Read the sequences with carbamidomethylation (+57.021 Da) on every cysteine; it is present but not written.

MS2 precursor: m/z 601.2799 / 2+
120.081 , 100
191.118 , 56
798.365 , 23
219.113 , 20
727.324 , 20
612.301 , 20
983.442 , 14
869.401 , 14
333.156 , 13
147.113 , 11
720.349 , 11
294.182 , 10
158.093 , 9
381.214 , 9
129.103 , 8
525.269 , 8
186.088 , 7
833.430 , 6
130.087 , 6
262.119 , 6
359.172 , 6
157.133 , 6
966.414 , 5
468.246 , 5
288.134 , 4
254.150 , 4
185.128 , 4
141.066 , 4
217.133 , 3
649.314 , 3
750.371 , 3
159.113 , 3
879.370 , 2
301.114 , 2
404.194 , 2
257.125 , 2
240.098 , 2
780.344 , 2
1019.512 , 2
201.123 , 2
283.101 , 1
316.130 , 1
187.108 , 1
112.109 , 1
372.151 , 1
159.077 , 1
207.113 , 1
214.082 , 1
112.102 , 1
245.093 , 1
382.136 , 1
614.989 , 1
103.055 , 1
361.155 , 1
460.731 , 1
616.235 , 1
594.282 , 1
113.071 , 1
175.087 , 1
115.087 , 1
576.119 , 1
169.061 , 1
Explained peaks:
y1+ +K: 147.113
y2+ +F: 294.182
y3+ +S: 381.214
y4+ +S: 468.246
y5+ +G: 525.269
y6+ +S: 612.301
y7+ +D: 727.324
y8+ +A: 798.365
y9+ +A: 869.401
y10+ +N: 983.442
b2+ +AF: 219.113
b3+ +N: 333.156
b4+ +A: 404.194
y1-H2O+: 129.103
y1-NH3+: 130.087
y10-NH3+: 966.414
b3-NH3+: 316.130
a2+: 191.118
internal NA-CO: 158.093
internal NA: 186.088
internal NAA: 257.125
internal FN: 262.119
internal NAAD: 372.151
imm F: 120.081
Proposed peptide: AFNAADSGSSFK [high, 99%]
Modifications: none; Formula: C52H76N14O19; Monoisotopic mass: 1200.5411 Da; Mass error: +3.4 ppm; Bond coverage: 10 of 11; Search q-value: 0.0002; Precursor neutral mass: 1200.545 Da; Residues whose order the peaks leave open: A1-F2

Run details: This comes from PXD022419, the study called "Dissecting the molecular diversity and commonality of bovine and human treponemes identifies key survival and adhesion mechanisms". Sample details: organism: Treponema pedis; material: cell pellet. Cleaved with trypsin. The peptides were measured on Q Exactive.